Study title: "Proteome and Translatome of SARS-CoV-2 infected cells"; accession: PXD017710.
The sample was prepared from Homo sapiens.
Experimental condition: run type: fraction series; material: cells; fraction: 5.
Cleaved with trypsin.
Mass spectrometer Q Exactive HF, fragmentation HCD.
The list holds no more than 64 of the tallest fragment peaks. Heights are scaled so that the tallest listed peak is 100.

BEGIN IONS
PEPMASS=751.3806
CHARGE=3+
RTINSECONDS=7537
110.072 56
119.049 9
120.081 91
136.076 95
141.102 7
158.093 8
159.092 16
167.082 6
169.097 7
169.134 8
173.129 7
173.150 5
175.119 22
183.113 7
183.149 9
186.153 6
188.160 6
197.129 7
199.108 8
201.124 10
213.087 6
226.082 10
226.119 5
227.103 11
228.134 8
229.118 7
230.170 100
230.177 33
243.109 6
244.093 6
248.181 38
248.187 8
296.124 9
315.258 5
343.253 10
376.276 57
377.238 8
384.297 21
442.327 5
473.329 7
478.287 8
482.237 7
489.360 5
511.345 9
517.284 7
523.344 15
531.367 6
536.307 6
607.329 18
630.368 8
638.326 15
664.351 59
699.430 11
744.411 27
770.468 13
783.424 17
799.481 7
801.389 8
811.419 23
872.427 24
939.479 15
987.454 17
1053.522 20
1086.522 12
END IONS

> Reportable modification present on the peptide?
Yes, the following: a TMT 6/10/11-plex tag on the N-terminus.

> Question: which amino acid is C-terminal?
It is arginine (R).

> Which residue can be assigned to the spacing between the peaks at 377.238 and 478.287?
The spacing comes out at 101.049. That corresponds to threonine (T), residue mass 101.048.

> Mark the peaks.
175.119 y1; 482.237 y4; 638.326 y6; 801.389 y7; 872.427 y8; 987.454 y9; 1086.522 y10; 377.238 b1; 478.287 b2; 607.329 b3; 664.351 b4; 811.419 b5; 939.479 b6; 1053.522 b7; 158.093 y1-NH3; 783.424 a5; 228.134 NI internal; 243.109 QN internal; 120.081 Imm-F; 136.076 Imm-Y; 230.170 tag ion

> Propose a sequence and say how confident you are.
[TMT6plex]-FTEGFQNIVDAYGVGSYR (99%)

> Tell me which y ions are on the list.
y1, y4, y6, y7, y8, y9 and y10.

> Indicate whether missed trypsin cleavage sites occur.
There are none.